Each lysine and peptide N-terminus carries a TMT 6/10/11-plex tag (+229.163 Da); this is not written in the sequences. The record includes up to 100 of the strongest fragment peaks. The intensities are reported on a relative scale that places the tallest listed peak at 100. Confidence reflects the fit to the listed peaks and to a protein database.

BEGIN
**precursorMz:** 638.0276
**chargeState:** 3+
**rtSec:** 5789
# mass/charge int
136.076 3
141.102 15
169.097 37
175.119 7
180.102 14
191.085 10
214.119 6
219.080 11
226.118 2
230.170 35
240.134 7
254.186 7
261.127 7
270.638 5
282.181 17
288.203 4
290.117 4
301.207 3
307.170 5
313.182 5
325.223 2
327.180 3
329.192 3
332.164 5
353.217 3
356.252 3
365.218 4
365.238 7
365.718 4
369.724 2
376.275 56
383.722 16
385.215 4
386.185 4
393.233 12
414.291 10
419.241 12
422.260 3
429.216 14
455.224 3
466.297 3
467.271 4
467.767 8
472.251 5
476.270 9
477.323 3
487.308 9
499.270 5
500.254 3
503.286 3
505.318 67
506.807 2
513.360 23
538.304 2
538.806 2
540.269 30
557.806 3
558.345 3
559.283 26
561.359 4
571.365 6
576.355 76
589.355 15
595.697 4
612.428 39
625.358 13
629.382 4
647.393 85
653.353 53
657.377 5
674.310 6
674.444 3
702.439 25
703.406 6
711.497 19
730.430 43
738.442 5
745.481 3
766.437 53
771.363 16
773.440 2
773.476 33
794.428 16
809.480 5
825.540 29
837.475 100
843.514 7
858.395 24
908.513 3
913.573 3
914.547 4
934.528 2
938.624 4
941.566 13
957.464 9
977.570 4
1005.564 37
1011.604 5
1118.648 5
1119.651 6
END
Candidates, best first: {"YM[Oxidation]ILAPAIM[Oxidation]AAEK": 0.99}
Modified residues: oxidation on M2 and oxidation on M9 | Formula: C81[13C]8H148N16[15N]2O23S2 | Theoretical neutral mass: 1911.0615 Da | Error: -0.3 ppm | Intensity explained: 71% | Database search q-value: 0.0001 | From protein: Isoform 11e of Myosin heavy chain, muscle (Mhc, P05661-13) | Protein positions: 723-735 | Precursor neutral mass: 1911.061 Da
Marked peaks:
* 376.275 = y1
* 505.318 = y2
* 576.355 = y3
* 647.393 = y4
* 794.428 = y5
* 538.304 = y8^2
* 393.233 = b1
* 540.269 = b2
* 653.353 = b3
* 766.437 = b4
* 837.475 = b5
* 934.528 = b6
* 1005.564 = b7
* 1118.648 = b8
* 487.308 = y2-H2O
* 558.345 = y3-H2O
* 629.382 = y4-H2O
* 730.430 = y5-CH4SO
* 843.514 = y6-CH4SO
* 914.547 = y7-CH4SO
* 1011.604 = y8-CH4SO
* 476.270 = b2-CH4SO
* 589.355 = b3-CH4SO
* 702.439 = b4-CH4SO
* 773.476 = b5-CH4SO
* 941.566 = b7-CH4SO
* 365.238 = a1
* 625.358 = a3
* 738.442 = a4
* 809.480 = a5
* 977.570 = a7
* 141.102 = int AP-CO
* 169.097 = int AP
* 191.085 = int M[Oxidation]A-CO
* 219.080 = int M[Oxidation]A
* 240.134 = int APA
* 261.127 = int M[Oxidation]I
* 282.181 = int LAP
* 290.117 = int M[Oxidation]AA
* 332.164 = int AIM[Oxidation]
* 353.217 = int LAPA
* 429.216 = int PAIM[Oxidation]
* 500.254 = int PAIM[Oxidation]A
* 136.076 = imm(Y)
* 230.170 = tag ion
* 538.806 = y8^2 13C
* 1119.651 = b8 13C

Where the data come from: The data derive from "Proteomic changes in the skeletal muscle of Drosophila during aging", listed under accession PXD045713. The material is from Drosophila melanogaster. Sample details: run type: fraction series; strain: w1118; material: thorax (skeletal muscle), male; mixed conditions: age 1 week and 8 weeks; fraction: 6. Protease for the digest: trypsin. The measurements used Orbitrap Fusion as the mass spectrometer and HCD for fragmentation.